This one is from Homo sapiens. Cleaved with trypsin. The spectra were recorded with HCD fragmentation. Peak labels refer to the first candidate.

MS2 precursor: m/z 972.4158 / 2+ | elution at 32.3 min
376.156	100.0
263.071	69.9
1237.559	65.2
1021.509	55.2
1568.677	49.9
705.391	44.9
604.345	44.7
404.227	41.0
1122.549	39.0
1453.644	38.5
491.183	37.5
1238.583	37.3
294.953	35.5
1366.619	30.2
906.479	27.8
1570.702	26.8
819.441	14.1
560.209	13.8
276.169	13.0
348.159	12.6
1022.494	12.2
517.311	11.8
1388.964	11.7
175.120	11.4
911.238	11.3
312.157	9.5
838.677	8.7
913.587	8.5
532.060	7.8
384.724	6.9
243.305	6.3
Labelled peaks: 175.120 y1 | 263.071 b2 | 276.169 y2 | 312.157 b3-CH4SO | 348.159 a3 | 376.156 b3 | 404.227 y3 | 491.183 b4 | 517.311 y4 | 560.209 b5-H2O | 604.345 y5 | 705.391 y6 | 819.441 y7 | 906.479 y8 | 1021.509 y9 | 1122.549 y10 | 1237.559 y11 | 1366.619 y12 | 1453.644 y13 | 1568.677 y14
Sequences that fit:
1. M[Oxidation]DIDSEDTDSNTSLQTR - 0.99
PTMs: oxidation on M1; Formula: C74H122N22O37S; Theoretical neutral mass: 1942.8062 Da; Intensity explained: 81%; Bond coverage: 15 of 16; Taxon: Homo sapiens; Neutral mass: 1942.817 Da; Order not shown by the fragments: M1-D2